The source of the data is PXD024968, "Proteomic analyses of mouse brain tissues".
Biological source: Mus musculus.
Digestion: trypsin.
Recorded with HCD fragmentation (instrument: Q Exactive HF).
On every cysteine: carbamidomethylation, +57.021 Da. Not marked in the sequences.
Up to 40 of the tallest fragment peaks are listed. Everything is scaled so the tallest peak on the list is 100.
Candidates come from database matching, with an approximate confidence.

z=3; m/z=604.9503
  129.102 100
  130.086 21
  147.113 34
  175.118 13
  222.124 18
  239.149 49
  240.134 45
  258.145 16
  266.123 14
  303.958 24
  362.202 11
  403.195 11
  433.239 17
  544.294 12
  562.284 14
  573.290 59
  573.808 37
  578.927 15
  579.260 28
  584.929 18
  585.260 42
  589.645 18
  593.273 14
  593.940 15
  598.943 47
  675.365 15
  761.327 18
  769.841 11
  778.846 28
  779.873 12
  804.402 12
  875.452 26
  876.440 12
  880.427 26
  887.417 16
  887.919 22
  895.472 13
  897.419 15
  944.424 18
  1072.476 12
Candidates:
  QKYEETHAELEASQK with a sodium ion in place of a proton (+21.982 Da); the site is not settled (confidence 90%)
Assigned peaks:
  129.102 100 y1-18
  130.086 21 y1-17
  147.113 34 y1
  175.118 13 unassigned
  222.124 18 unassigned
  239.149 49 b2-18
  240.134 45 b2-17
  258.145 16 y2-17
  266.123 14 unassigned
  303.958 24 unassigned
  362.202 11 y3
  403.195 11 b3-17
  433.239 17 y4
  544.294 12 unassigned
  562.284 14 y5
  573.290 59 unassigned
  573.808 37 unassigned
  578.927 15 unassigned
  579.260 28 unassigned
  584.929 18 unassigned
  585.260 42 unassigned
  589.645 18 unassigned
  593.273 14 unassigned
  593.940 15 unassigned
  598.943 47 precursor-18^3+
  675.365 15 y6
  761.327 18 b13-17^2+
  769.841 11 b13^2+
  778.846 28 y13^2+
  779.873 12 unassigned
  804.402 12 unassigned
  875.452 26 unassigned
  876.440 12 unassigned
  880.427 26 unassigned
  887.417 16 unassigned
  887.919 22 unassigned
  895.472 13 unassigned
  897.419 15 y8
  944.424 18 unassigned
  1072.476 12 unassigned